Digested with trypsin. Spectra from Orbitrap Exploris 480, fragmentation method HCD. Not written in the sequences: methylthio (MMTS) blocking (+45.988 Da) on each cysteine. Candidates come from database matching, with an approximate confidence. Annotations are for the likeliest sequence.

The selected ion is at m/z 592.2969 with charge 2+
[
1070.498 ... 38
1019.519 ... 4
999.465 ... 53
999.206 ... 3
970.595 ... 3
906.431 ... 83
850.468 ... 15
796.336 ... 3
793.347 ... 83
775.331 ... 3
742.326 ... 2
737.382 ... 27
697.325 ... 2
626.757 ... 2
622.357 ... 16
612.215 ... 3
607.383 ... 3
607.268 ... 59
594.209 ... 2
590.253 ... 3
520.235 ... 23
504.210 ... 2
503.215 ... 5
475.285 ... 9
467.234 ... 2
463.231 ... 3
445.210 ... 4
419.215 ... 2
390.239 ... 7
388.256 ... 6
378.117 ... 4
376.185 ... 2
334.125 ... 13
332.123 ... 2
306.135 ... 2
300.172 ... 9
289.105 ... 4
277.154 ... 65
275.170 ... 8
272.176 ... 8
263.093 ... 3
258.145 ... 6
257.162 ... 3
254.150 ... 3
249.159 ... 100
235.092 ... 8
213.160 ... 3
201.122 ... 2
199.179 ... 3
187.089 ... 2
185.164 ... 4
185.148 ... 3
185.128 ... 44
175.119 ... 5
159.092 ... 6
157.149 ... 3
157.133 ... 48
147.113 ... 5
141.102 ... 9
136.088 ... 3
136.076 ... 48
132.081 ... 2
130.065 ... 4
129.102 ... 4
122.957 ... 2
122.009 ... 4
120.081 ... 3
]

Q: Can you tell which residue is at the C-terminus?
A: Lysine, i.e. K.

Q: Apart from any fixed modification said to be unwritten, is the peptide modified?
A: No, there is none to report.

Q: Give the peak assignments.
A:
m/z 147.113: y1 +K
m/z 275.170: y2 +Q
m/z 388.256: y3 +L
m/z 475.285: y4 +S
m/z 622.357: y5 +F
m/z 737.382: y6 +D
m/z 850.468: y7 +L
m/z 999.465: y8 +C
m/z 1070.498: y9 +A
m/z 185.128: b2 +IA
m/z 334.125: b3 +C
m/z 796.336: b7
m/z 129.102: y1-H2O
m/z 257.162: y2-H2O
m/z 258.145: y2-NH3
m/z 157.133: a2
m/z 306.135: a3
m/z 376.185: LDF internal
m/z 378.117: CLD internal
m/z 120.081: Imm-F

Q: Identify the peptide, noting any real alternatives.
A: IACLDFSLQK
Match probability: 99%
Lower-ranked matches: none

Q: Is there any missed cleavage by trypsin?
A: Count: 0.

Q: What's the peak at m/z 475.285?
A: The peak at m/z 475.285 comes from y4, that is, the last 4 residues (SLQK), charge 1+.

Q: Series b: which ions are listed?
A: b2, b3 and b7.

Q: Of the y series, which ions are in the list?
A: y1, y2, y3, y4, y5, y6, y7, y8 and y9.